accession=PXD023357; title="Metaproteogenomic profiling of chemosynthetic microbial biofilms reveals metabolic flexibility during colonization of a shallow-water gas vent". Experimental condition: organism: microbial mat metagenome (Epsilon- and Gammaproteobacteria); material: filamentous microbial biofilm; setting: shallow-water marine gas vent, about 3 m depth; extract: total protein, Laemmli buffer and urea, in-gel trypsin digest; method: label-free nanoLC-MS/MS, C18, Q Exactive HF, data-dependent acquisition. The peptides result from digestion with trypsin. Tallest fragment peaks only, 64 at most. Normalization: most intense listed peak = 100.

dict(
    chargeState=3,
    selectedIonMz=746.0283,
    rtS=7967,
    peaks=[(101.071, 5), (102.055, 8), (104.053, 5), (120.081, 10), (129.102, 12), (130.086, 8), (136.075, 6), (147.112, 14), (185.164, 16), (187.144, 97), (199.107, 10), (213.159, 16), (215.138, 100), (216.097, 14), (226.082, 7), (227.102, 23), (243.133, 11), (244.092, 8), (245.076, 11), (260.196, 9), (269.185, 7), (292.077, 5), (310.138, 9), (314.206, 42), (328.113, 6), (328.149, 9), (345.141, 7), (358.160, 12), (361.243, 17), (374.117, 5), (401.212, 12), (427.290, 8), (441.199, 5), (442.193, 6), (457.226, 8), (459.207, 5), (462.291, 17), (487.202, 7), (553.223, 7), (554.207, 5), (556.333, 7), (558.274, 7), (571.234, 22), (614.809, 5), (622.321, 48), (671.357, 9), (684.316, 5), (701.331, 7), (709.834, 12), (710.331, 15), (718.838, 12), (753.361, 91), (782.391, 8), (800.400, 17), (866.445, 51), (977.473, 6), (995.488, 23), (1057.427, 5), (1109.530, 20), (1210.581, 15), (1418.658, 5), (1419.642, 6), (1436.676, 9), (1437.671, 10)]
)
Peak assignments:
215.138: b2
187.144: a2
753.361: y6
866.445: y7
622.321: y5
314.206: b3
995.488: y8
227.102: EP internal
571.234: PETNE internal
1109.530: y9
462.291: y4
800.400: b7
361.243: y3
213.159: LV internal
185.164: LV-CO internal
710.331: y12-NH3 2+
1210.581: y10
216.097: TN internal
147.112: y1
718.838: y12 2+
358.160: LED internal
709.834: y12-H2O 2+
129.102: y1-H2O
243.133: LE internal
245.076: ED internal
199.107: EP-CO internal
1437.671: y12 13C
328.149: PET internal
310.138: PET-H2O internal
1436.676: y12
260.196: y2
671.357: b6
782.391: b7-H2O
102.055: immonium E
427.290: b4
244.092: NE internal
457.226: VLED internal
130.086: y1-NH3
487.202: LEDE internal
226.082: NE-H2O internal
556.333: b5
345.141: ETN internal
442.193: PETN internal
1419.642: y12-NH3
977.473: y8-H2O
104.053: immonium M
374.117: EDE internal
1418.658: y12-H2O
684.316: PETNEL internal
292.077: MC[Carbamidomethyl] internal
Match: TLVLEDEPETNELMC[Carbamidomethyl]TTLK, secure, 99%
Mods: carbamidomethylation on C15
Molecular formula: C94H158N22O36S2
Theoretical neutral mass: 2235.0651 Da
Mass error: -0.9 ppm
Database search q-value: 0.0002
Precursor neutral mass: 2235.063 Da